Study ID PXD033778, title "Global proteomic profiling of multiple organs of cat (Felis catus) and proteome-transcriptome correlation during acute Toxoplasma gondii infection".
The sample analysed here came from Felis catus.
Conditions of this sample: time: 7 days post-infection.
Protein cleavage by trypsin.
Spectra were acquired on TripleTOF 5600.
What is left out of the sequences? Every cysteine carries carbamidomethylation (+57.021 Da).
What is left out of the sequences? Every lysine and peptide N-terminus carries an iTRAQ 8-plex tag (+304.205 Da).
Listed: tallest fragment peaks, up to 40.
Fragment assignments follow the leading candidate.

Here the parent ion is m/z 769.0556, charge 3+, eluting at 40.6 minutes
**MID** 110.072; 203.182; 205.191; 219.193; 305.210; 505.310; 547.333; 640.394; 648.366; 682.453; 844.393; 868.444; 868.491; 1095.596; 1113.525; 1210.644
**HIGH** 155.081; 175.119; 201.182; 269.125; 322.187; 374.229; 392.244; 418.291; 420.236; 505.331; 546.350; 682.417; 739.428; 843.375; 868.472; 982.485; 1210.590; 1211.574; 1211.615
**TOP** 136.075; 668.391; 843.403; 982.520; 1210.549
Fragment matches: {"136.075": "Imm-Y", "155.081": "internal-PG", "175.119": "y1", "269.125": "internal-PGN", "392.244": "b1", "505.331": "b2", "640.394": "a3", "668.391": "b3", "739.428": "b4", "843.403": "y7", "868.472": "b5", "982.520": "b6", "1095.596": "b7", "1113.525": "y10", "1210.590": "y11"}
Putative peptide: SLYAENLPGNVGEFTAYR (prob. 99%)
Calculated monoisotopic mass: 2304.1693 Da | Mass error: -10.6 ppm | Share of listed intensity explained: 49% | Bond coverage: 10 of 17 | Protein: PCI domain-containing protein (LENG8, A0ABI8AMN6) | Residues: 644-661 | Protein's organism: Felis catus | Neutral mass: 2304.145 Da